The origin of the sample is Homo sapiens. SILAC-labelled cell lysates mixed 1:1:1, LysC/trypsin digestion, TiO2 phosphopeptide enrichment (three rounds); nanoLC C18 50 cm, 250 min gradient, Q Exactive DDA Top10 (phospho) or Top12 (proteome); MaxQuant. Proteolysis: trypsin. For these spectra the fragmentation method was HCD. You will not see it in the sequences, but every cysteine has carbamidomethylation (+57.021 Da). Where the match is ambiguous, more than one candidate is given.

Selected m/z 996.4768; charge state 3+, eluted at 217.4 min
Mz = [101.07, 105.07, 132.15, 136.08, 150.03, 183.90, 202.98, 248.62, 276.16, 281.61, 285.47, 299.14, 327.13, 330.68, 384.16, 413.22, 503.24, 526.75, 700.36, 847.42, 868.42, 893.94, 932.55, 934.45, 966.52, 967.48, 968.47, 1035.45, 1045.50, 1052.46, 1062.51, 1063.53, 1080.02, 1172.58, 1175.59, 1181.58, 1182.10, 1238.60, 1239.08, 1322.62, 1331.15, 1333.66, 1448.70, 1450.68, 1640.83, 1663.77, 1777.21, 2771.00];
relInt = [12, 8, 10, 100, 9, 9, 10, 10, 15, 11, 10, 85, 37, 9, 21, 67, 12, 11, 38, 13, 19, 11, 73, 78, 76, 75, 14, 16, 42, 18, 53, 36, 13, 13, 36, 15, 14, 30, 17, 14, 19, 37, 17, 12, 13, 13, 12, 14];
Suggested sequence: YYGQNGQQILSASQ(deam)DGTLQSFSTVHEK - confident, 98%
Modifications: deamidation on Q14
Chemical formula: C129H195N35O47
Calculated mass: 2986.3945 Da
Precursor error: +4.7 ppm
Explained intensity: 63%
Measured neutral mass: 2986.409 Da
Residues whose order the peaks leave open: G6-I9, L10-S11, A12-Q14, G16-T17, S22-V24, E26-K27
Fragment matches: 101.07 is immonium Q, 136.08 is immonium Y, 276.16 is y2, 299.14 is a2, 327.13 is b2, 384.16 is b3, 413.22 is y3, 700.36 is y6, 847.42 is y7, 868.42 is y16^2, 934.45 is y8, 968.47 is y18^2, 1035.45 is b9-NH3, 1045.50 is y9-NH3, 1052.46 is b9, 1062.51 is y9, 1080.02 is y20-H2O^2, 1172.58 is y22-H2O^2, 1175.59 is y10, 1181.58 is y22^2, 1238.60 is y23^2, 1322.62 is y25-NH3^2, 1331.15 is y25^2, 1333.66 is y12, 1448.70 is y13